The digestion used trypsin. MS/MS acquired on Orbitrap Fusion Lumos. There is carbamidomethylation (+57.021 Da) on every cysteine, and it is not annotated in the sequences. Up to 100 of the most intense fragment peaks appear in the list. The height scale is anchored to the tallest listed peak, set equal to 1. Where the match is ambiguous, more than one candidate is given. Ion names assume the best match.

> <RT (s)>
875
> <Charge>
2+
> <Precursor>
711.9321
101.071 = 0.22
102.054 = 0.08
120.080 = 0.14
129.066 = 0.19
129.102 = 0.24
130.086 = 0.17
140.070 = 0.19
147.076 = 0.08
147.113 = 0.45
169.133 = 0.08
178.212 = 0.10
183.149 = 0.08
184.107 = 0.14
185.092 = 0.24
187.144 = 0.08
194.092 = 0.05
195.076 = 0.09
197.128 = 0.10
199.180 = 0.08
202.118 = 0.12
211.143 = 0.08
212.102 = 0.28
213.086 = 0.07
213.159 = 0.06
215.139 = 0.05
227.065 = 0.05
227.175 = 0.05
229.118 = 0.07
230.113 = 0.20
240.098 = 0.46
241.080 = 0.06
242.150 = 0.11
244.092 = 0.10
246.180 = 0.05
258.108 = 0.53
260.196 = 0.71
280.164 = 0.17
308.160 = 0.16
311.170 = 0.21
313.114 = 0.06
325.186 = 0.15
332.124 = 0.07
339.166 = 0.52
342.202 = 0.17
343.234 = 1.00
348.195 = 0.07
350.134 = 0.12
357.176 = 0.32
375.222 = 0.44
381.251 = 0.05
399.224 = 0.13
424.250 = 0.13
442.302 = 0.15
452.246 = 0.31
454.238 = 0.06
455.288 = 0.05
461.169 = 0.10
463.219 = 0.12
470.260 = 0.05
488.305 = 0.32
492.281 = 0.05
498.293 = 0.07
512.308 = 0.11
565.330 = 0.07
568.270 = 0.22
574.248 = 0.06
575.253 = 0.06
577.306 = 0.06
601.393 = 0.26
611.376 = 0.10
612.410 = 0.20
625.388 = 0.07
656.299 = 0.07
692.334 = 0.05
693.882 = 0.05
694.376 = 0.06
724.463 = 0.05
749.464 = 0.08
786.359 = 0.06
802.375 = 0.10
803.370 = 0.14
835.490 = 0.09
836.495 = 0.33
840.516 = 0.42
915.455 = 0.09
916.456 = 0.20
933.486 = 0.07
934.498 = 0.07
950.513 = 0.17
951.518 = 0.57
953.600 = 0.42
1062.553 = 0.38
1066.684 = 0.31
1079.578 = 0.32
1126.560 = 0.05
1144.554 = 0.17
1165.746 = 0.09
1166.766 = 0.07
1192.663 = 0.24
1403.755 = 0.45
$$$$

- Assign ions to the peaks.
  147.113 (y1 +K); 246.180 (y2 +V); 343.234 (y3 +P); 442.302 (y4 +V); 612.410 (y6 +GL); 840.516 (y8 +EV); 953.600 (y9 +I); 1066.684 (y10 +L); 1165.746 (y11 +V); 258.108 (b2 +EQ); 357.176 (b3 +V); 470.260 (b4 +L); 129.102 (y1-H2O); 130.086 (y1-NH3); 240.098 (b2-H2O); 241.080 (b2-NH3); 339.166 (b3-H2O); 452.246 (b4-H2O); 565.330 (b5-H2O); 694.376 (b6-H2O); 102.054 (a1); 230.113 (a2); 342.202 (internal-IEV); 399.224 (internal-IEVG); 455.288 (internal-VLIE); 101.071 (imm. Q)

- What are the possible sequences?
  EQVLIEVGLVPVK, 99%
Further peaks fit a co-eluting peptide: QTLQDSFLLDLK, charge 2, m/z 710.89; its peaks: 260.196 (y2); 375.222 (y3); 488.305 (y4); 601.393 (y5); 835.490 (y7); 950.513 (y8)